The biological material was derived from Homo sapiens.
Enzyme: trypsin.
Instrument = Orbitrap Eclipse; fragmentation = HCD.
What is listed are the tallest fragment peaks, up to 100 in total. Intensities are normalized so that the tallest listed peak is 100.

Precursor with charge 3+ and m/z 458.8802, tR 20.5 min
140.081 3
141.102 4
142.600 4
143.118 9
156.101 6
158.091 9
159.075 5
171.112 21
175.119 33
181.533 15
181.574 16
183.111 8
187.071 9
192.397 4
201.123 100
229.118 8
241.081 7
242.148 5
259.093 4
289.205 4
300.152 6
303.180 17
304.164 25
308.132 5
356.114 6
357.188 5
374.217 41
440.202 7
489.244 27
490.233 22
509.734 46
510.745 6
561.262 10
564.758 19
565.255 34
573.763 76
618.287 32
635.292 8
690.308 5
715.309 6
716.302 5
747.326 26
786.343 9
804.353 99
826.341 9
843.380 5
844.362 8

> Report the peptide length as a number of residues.
It contains 12 residues.

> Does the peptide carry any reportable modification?
No, none to report.

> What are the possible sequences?
DLQGRDEAGEER (prob. 0.99)

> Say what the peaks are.
175.119 (y1+), 304.164 (y2+), 490.233 (y4+), 561.262 (y5+), 690.308 (y6+), 509.734 (y9++), 573.763 (y10++), 229.118 (b2+), 158.091 (y1-NH3+), 564.758 (y10-H2O++), 565.255 (y10-NH3++), 201.123 (a2+), 187.071 (int GE), 259.093 (int EE)
Likely co-fragmented peptide: LGEEDAGAR (2+), giving 171.112 (b2+), 303.180 (y3+), 374.217 (y4+), 489.244 (y5+), 618.287 (y6+), 747.326 (y7+), 804.353 (y8+)